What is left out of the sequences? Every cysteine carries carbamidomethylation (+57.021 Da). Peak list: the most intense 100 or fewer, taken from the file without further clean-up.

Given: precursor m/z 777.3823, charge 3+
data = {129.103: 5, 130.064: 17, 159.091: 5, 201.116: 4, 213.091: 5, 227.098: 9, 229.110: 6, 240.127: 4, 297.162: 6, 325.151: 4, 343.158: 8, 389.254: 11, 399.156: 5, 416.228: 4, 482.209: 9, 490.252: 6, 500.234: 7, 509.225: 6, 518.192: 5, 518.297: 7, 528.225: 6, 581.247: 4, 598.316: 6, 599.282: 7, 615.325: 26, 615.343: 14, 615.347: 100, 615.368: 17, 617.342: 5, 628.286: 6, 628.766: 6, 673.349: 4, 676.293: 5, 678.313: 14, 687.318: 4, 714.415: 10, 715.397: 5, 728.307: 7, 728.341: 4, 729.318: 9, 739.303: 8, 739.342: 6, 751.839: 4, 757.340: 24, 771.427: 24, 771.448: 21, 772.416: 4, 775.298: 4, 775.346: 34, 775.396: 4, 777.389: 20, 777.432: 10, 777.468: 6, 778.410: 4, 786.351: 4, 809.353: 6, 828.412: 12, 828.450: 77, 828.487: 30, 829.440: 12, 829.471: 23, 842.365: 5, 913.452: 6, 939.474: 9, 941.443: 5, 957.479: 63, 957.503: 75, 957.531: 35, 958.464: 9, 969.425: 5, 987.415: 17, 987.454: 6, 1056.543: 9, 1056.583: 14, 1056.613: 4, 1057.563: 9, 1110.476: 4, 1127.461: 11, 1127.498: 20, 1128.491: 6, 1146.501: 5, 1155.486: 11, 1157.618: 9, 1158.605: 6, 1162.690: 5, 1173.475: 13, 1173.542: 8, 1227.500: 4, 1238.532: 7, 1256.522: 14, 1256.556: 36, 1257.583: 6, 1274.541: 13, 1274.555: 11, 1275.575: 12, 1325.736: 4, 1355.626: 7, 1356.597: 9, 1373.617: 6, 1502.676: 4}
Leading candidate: VGTASETEPDWTVEGGVPEITR
Certainty: 0.99
Modified residues: none | Formula: C100H156N26O38 | Precursor mass error: +7.6 ppm | Intensity explained: 42% | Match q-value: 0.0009 | Precursor neutral mass: 2329.125 Da | Stretches of unproven order: V1-E8, P9-D10, I20-R22
Peak labels: 389.254 is y3 | 518.297 is y4 | 615.347 is y5 | 714.415 is y6 | 771.427 is y7 | 828.450 is y8 | 957.503 is y9 | 1056.583 is y10 | 1157.618 is y11 | 775.346 is b8 | 987.415 is b10 | 1274.555 is b12 | 1373.617 is b13 | 1502.676 is b14 | 598.316 is y5-NH3 | 939.474 is y9-H2O | 628.286 is b7-H2O | 757.340 is b8-H2O | 969.425 is b10-H2O | 1155.486 is b11-H2O | 1256.556 is b12-H2O | 1355.626 is b13-H2O | 129.103 is a2 | 599.282 is PDWTV internal | 159.091 is immonium W

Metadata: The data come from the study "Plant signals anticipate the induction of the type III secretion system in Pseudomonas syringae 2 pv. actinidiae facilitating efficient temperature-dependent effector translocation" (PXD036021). Taxonomy: Pseudomonas syringae. Protein digestion was performed with trypsin. The instrument was TripleTOF 5600.